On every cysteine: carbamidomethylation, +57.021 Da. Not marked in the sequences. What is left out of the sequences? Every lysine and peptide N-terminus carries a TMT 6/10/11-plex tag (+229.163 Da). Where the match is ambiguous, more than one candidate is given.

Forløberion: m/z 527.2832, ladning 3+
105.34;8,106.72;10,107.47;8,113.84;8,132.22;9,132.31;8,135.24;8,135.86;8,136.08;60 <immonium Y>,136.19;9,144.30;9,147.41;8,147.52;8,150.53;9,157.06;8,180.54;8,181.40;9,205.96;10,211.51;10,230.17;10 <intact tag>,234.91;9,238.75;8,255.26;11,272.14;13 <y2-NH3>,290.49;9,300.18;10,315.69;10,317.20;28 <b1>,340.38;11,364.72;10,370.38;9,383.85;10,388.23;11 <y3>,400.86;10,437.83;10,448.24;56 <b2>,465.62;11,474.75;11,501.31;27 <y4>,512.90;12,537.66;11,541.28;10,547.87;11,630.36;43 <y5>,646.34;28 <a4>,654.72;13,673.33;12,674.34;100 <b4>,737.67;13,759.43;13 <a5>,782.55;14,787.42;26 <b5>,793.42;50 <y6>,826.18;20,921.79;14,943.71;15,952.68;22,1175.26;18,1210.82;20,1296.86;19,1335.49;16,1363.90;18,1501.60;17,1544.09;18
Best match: SMPELYELVNR, 99%
Elemental formula: C67[13C]4H115N16[15N]O21S | Mass error: -0.1 ppm | Bond coverage: 7 of 10 | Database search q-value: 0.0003 | Residues the ladder does not order: P3-E4, V9-R11

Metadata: Sampled organism(s): Mytilus galloprovincialis. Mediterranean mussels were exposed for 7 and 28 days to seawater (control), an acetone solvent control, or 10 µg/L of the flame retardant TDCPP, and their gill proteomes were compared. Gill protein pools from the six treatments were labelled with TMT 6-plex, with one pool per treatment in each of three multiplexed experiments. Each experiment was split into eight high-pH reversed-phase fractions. Experimental condition: run type: fraction series; material: gills; mixed conditions: control, solvent control (acetone) and TDCPP 10 µg/L at 7 and 28 days; extract: high pH reversed-phase peptide fraction; fraction: fraction 5. The proteins had been digested by trypsin. Acquired on LTQ Orbitrap Elite.